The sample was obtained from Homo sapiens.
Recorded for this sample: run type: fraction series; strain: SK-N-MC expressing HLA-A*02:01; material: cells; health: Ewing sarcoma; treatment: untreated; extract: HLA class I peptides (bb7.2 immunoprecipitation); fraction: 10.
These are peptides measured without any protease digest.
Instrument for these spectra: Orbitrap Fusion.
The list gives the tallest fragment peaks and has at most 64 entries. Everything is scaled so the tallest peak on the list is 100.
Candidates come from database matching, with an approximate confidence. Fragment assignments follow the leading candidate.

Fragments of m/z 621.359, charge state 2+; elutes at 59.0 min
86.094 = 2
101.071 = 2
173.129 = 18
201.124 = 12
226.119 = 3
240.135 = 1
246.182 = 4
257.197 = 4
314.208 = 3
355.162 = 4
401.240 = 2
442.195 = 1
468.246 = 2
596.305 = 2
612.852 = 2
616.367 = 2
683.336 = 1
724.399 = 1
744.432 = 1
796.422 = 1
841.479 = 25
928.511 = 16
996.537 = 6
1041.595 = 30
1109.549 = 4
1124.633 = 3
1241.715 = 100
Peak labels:
- 86.094: imm. L/I
- 101.071: imm. Q
- 173.129: a2
- 201.124: b2
- 226.119: int(PQ)
- 246.182: y2
- 314.208: b3
- 355.162: int(PQE)
- 401.240: b4
- 442.195: int(SPQE)
- 468.246: int(PQEL)
- 596.305: int(PQELQ)
- 612.852: parent-17^2
- 616.367: y5
- 724.399: int(PQELQK)
- 744.432: y6
- 841.479: y7
- 928.511: y8
- 996.537: b9
- 1041.595: y9
- 1124.633: b10
- 1241.715: parent
Suggested sequence: TVLSPQELQKV
P(correct): 99%
PTMs: none
Molecular formula: C55H96N14O18
Cleavages seen: 7 of 10
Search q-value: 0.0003
Protein's organism: Homo sapiens
Order not fixed by the main ion series: T1-V2, E7-Q9